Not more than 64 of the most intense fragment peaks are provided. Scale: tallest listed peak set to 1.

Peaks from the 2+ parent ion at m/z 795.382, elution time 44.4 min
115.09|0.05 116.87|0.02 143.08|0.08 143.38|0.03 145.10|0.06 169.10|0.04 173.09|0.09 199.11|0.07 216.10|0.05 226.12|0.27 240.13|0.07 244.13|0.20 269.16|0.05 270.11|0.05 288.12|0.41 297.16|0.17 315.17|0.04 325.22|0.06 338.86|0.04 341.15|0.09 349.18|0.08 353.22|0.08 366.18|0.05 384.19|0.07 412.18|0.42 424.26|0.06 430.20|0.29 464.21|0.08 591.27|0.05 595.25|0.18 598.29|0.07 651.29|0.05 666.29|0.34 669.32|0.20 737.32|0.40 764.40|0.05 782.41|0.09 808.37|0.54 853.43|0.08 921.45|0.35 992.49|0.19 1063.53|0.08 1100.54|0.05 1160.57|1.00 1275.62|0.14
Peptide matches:
#1 AATADPAALAAAMDSSR (prob. 0.99)
Modified residues: none; Formula: C64H108N20O25S; Intensity explained: 90%; Backbone bonds with an ion: 13 of 16; Precursor neutral mass: 1588.749 Da
Marked peaks:
1160.57 y12
808.37 y8
412.18 b5-H2O
288.12 TAD internal
737.32 y7
921.45 y9
666.29 y6
430.20 b5
226.12 b3-H2O
244.13 b3
669.32 b8
992.49 y10
595.25 y5
297.16 b4-H2O
1275.62 y13
173.09 AT internal
782.41 b9
464.21 y4
143.08 b2
853.43 b10
349.18 y3
353.22 PAAL internal
1063.53 y11
240.13 PAA internal
598.29 b7
145.10 AT-CO internal
424.26 PAALA internal
764.40 b9-H2O
270.11 TAD-H2O internal
115.09 a2
315.17 b4
169.10 PA internal

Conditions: The origin of the sample is Homo sapiens. Fragmentation mode: HCD.